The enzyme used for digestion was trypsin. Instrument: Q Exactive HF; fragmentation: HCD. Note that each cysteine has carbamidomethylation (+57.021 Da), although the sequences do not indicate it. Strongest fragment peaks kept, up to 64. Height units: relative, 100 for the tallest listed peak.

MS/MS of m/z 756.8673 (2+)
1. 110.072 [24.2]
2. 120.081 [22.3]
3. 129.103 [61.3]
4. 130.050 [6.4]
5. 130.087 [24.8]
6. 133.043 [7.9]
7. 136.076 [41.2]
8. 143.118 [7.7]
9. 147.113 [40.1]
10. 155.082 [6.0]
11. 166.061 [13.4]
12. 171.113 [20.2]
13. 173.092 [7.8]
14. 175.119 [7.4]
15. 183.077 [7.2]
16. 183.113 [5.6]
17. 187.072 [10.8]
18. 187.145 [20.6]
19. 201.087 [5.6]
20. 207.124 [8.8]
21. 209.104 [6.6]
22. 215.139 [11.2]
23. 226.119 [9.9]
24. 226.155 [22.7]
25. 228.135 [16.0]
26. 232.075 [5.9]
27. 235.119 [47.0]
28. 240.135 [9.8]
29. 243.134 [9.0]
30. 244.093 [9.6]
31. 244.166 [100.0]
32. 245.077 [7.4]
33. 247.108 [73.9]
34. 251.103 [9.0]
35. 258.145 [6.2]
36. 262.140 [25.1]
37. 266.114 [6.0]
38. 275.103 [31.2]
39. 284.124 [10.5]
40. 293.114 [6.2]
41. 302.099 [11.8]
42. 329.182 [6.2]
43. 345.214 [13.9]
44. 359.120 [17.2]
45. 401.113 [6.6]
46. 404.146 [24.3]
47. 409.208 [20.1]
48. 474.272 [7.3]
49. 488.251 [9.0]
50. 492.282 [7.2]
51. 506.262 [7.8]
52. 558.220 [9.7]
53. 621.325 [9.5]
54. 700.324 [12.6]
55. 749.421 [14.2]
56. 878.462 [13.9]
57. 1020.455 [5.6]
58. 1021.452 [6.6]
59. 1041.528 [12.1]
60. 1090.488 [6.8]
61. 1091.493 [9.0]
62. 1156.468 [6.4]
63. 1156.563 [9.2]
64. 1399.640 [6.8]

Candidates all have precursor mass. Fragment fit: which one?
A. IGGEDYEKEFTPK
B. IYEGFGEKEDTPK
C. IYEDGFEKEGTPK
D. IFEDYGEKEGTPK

A, namely IGGEDYEKEFTPK.

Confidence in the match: near certain
Identified fragments: y1 (147.113), y2 (244.166), y3 (345.214), y4 (492.282), y5 (621.325), y6 (749.421), y7 (878.462), y8 (1041.528), y9 (1156.563), y12 (1399.640), y12^2+ (700.324), b2 (171.113), b3 (228.135), b9 (1021.452), y1-18 (129.103), y1-17 (130.087), y2-18 (226.155), y4-18 (474.272), a2 (143.118), internal-GGE (244.093), internal-GED (302.099), internal-GGED (359.120), internal-KEFT (506.262), F immonium (120.081), Y immonium (136.076)